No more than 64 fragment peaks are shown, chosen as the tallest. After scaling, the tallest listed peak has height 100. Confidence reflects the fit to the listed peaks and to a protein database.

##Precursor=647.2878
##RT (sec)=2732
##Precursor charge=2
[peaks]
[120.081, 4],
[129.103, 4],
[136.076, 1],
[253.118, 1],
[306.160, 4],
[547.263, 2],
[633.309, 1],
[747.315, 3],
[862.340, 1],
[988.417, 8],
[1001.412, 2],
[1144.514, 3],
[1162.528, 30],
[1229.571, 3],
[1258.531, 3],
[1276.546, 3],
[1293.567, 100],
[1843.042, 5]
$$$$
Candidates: {"FQRDYYDRM": "99%"}
PTMs: none | Chemical formula: C57H80N16O17S | Monoisotopic mass: 1292.5608 Da | Precursor mass error: +0.2 ppm | Explained intensity: 72% | Cleavages seen: 4 of 8 | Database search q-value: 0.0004 | Protein: Heterogeneous nuclear ribonucleoproteins C1/C2 (HNRNPC, P07910) | Residues: 128-136 | Protein's organism: Homo sapiens | Measured neutral mass: 1292.561 Da
Fragment assignments: 306.16 -> y2, 747.32 -> y5, 862.34 -> y6, 547.26 -> b4, 988.42 -> b7, 1144.51 -> b8, 1001.41 -> y7-NH3, 1293.57 -> prec, 120.08 -> Imm-F, 136.08 -> Imm-Y

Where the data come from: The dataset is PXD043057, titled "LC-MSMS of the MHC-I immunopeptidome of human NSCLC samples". organism=Homo sapiens. The sample: material: lung tumor tissue; clinical group: non-small cell lung carcinoma; extract: MHC class I immunoprecipitation (W6/32), eluted peptides. No protease was added before measurement. Spectra were acquired on orbitrap.